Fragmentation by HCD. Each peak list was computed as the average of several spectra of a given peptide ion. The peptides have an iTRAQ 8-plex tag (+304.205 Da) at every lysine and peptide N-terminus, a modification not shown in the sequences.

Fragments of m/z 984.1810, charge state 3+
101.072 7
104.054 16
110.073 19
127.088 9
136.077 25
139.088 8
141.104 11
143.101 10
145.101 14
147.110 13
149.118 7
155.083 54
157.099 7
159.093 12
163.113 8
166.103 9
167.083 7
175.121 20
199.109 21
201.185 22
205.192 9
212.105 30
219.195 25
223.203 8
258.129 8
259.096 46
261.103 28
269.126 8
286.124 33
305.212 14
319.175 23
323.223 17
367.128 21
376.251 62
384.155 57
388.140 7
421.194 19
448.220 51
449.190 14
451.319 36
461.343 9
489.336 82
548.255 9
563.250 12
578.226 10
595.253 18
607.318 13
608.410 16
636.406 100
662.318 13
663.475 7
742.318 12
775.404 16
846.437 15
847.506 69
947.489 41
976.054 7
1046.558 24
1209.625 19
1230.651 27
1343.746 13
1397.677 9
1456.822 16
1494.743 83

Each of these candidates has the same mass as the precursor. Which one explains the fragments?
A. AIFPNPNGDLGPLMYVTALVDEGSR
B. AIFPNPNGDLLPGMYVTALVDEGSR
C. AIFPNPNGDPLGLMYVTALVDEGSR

B

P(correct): 99%
Explained peaks:
636.406  b3
1494.743  y14
489.336  b2
847.506  b5
376.251  b1
384.155  internal PNGD
155.083  internal PG
448.220  y4
947.489  y9
286.124  internal PGM
212.105  internal PN
1230.651  b9
136.077  imm(Y)
1046.558  y10
319.175  y3
175.121  y1
1209.625  y11
595.253  internal PNPNGD
104.054  imm(M)
608.410  a3
1456.822  b11
775.404  y7
846.437  y8
449.190  internal PGMY
305.212  cleaved tag
662.318  y6
1343.746  b10
563.250  y5
1397.677  y13
127.088  internal PG-CO
461.343  a2
548.255  internal PGMYV
269.126  internal PNG